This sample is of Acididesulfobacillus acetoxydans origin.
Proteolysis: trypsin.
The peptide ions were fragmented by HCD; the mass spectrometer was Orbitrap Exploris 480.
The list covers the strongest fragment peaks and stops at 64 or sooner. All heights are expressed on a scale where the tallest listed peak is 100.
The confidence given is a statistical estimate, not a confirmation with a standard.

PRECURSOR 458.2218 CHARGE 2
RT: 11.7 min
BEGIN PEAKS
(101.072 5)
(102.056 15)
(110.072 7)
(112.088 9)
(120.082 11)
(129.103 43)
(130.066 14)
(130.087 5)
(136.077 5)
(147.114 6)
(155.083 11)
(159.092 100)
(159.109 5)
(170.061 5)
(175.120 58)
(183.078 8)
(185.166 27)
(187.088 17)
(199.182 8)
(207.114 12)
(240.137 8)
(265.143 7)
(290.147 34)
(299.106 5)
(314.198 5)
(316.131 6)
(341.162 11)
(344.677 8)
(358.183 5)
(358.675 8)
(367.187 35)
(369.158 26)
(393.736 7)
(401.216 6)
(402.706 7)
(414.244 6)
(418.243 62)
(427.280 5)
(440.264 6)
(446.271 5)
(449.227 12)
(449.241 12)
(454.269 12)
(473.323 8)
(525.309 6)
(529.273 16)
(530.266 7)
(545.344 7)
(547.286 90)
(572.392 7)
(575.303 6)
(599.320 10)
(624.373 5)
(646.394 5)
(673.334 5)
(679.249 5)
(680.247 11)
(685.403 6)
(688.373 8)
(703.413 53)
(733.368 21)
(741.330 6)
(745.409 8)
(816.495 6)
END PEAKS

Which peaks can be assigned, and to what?
  159.092 imm W
  547.286 y4
  418.243 y3
  175.120 y1
  367.187 y5++
  290.147 y2
  369.158 b3
  733.368 y5
  529.273 y4-H2O
  102.056 imm E
  341.162 a3
  155.083 a2
  112.088 imm R-NH3
  358.675 y5-NH3++
  183.078 b2
  402.706 y6++
  265.143 y4-H2O++
  741.330 b6
  316.131 internal WE
  401.216 y3-NH3
  101.072 imm Q
  358.183 y5-H2O++

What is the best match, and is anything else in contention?
[Gln->pyro-Glu]-QAWEKDR
Est. probability: 99%

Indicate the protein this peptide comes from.
Phosphomethylpyrimidine synthase (DEACI_0775, A0A8S0Y1Z0), residues 367 to 373.

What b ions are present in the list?
b2, b3 and b6.